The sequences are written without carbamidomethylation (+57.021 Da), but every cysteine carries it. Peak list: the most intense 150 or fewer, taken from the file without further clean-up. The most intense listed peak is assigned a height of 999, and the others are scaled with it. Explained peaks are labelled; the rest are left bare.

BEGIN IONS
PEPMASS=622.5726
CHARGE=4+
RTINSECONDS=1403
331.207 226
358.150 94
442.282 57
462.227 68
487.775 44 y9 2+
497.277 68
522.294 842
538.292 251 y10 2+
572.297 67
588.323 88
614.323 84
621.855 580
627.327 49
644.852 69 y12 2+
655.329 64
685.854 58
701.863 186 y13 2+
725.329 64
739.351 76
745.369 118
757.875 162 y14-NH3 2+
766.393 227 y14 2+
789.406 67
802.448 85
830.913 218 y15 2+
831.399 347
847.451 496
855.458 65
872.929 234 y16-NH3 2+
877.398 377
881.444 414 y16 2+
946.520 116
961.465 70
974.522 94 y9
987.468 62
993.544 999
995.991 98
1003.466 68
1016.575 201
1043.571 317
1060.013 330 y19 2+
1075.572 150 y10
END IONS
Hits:
1. GVVIEDITEENNVTSGENKKPSK - 90%
Elemental formula: C104H175N29O41 | Calculated mass: 2486.2500 Da | Neutral mass: 2486.261 Da | Stretches of unproven order: G1-I4, E5-I7, N12-V13, S15-K23

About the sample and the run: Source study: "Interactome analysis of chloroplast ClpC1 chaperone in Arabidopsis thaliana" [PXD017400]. The sample is from Arabidopsis thaliana. Recorded for this sample: material: rosette leaf, StrepTactin affinity eluate. Protein digestion was performed with trypsin. Which instrument? Q Exactive.